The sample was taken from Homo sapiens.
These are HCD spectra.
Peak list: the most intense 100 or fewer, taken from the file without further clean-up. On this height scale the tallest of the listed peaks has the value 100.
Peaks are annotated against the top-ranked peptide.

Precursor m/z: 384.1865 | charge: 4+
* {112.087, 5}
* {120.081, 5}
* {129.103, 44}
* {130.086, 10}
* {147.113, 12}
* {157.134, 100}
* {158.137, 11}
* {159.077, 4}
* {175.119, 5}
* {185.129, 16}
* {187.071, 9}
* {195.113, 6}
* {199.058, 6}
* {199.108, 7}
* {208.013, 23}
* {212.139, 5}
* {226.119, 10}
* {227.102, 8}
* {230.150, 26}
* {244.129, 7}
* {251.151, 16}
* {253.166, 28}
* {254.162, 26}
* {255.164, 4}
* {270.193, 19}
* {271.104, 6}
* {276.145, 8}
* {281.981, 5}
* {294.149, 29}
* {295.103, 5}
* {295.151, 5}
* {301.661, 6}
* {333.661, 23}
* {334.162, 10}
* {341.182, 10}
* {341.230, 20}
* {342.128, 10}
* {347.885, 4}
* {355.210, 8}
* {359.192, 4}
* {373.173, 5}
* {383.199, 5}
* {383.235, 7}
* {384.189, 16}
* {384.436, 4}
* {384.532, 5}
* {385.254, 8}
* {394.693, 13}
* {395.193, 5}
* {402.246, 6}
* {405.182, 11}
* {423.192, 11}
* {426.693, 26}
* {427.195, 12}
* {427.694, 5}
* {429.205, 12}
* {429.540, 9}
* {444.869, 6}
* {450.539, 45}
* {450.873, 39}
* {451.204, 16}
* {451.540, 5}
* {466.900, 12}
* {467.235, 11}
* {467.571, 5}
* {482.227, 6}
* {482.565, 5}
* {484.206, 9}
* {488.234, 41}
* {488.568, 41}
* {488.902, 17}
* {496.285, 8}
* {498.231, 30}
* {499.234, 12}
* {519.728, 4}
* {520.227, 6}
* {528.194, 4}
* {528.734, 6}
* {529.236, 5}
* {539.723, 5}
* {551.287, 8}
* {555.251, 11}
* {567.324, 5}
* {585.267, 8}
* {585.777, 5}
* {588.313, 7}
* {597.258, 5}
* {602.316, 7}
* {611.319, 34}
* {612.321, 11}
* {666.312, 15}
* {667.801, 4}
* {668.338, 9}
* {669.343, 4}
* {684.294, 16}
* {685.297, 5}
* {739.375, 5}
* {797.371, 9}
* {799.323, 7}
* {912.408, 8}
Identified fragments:
imm R-NH3 112.087
y1-H2O 129.103
y1-NH3 130.086
y1 147.113
a2 157.134
a2 isotope 158.137
b2 185.129
y2-CH4SO 230.150
y4++ 276.145
y2 294.149
y2 isotope 295.151
y5-CH4SO++ 301.661
y5++ 333.661
y5++ isotope 334.162
b3 341.230
int(PED) 342.128
y3-CH4SO 359.192
int(EDK) 373.173
prec++++ 384.189
y7-CH4SO++ 394.693
y7-CH4SO++ isotope 395.193
y3-H2O 405.182
y3 423.192
y7++ 426.693
y7++ isotope 427.195
y7++ 2nd isotope 427.694
y11+++ 450.539
y11+++ isotope 450.873
y11+++ 2nd isotope 451.204
y11+++ 3rd isotope 451.540
y8++ 484.206
y12+++ 488.234
y12+++ isotope 488.568
y12+++ 2nd isotope 488.902
int(LRPE) 496.285
int(RPED) 498.231
int(RPED) isotope 499.234
int(PEDGE) 528.194
y9-H2O++ 539.723
y4 551.287
b5 567.324
y10++ 597.258
y5-CH4SO 602.316
y5 666.312
b7 739.375
Peptide call: ALRPEDGEDKEM(ox)K
Confidence in the match: 99%
Calculated monoisotopic mass: 1532.7141 Da
Protein's organism: Homo sapiens